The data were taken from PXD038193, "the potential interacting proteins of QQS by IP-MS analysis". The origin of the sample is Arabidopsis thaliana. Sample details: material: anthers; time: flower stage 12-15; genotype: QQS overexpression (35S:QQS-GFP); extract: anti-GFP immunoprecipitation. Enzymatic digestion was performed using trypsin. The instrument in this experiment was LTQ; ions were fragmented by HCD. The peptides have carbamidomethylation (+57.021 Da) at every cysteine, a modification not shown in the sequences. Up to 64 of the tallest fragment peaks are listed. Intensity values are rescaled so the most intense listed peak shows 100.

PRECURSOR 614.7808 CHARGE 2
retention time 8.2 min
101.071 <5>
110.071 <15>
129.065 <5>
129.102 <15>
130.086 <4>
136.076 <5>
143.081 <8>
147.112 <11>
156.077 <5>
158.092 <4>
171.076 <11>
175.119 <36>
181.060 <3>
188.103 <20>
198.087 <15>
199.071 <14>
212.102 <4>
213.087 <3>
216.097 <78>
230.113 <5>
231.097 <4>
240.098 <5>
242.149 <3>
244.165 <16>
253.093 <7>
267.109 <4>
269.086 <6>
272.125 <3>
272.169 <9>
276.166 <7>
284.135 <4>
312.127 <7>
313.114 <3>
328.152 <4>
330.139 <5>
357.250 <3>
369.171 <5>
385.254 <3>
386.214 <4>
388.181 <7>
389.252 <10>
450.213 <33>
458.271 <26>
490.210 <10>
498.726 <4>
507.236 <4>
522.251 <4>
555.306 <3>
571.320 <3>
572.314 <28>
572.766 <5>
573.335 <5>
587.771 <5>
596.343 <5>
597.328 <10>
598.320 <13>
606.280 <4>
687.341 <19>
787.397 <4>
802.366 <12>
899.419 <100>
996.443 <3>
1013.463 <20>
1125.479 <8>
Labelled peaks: 175.12 is y1, 458.27 is y4, 572.31 is y5, 687.34 is y6, 802.37 is y7, 899.42 is y8, 450.21 is y8(2+), 1013.46 is y9, 507.24 is y9(2+), 216.10 is b2, 330.14 is b3, 158.09 is y1-17, 996.44 is y9-17, 498.73 is y9-17(2+), 198.09 is b2-18, 199.07 is b2-17, 312.13 is b3-18, 313.11 is b3-17, 188.10 is a2, 212.10 is internal NP, 213.09 is internal PD
Proposed peptide: NTNPDDNPSVR [almost certain]
Explained intensity: 61%
Backbone bonds with an ion: 7 of 10